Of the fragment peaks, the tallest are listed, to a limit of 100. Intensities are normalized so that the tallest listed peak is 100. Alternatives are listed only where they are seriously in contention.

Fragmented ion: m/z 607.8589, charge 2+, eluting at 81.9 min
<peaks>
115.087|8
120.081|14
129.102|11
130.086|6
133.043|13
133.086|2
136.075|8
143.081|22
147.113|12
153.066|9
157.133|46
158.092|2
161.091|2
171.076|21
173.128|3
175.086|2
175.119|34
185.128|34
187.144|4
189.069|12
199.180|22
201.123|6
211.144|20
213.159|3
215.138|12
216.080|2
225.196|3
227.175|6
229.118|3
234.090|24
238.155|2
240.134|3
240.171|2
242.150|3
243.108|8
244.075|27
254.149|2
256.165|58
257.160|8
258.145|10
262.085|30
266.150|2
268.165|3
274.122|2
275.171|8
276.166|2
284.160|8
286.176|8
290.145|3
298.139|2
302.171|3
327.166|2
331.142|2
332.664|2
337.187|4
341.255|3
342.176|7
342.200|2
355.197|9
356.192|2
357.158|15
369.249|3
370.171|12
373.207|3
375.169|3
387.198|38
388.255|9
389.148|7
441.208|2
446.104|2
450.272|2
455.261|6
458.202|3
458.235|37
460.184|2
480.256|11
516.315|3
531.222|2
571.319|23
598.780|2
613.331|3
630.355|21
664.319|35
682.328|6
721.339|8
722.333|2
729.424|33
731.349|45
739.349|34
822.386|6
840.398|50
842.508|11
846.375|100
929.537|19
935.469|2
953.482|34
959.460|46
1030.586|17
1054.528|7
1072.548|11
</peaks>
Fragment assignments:
y1 +K	147.113
y2 +Q	275.171
y3 +I	388.255
y4 +Q	516.315
y5 +N	630.355
y6 +V	729.424
y7 +L	842.508
y8 +S	929.537
y9 +T	1030.586
b2 +AL	185.128
b3 +T	286.176
b4 +S	373.207
y1-H2O	129.102
y1-NH3	130.086
y2-H2O	257.160
y2-NH3	258.145
y5-NH3	613.331
b3-H2O	268.165
b4-H2O	355.197
a2	157.133
internal LTS-H2O	284.160
internal LTS	302.171
internal VNQ	342.176
internal NQI	356.192
internal LVNQ	455.261
Candidates: {"ALTSLVNQIQK": "99%"}
Modifications: none
Monoisotopic mass: 1213.7030 Da
Precursor error: +0.2 ppm
Matched intensity: 24%
Cleavages seen: 9 of 10
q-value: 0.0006
Species: Stylophora pistillata
Precursor neutral mass: 1213.703 Da
Residues whose order the peaks leave open: A1-L2

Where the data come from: enzyme=trypsin. Instrument = Q Exactive HF.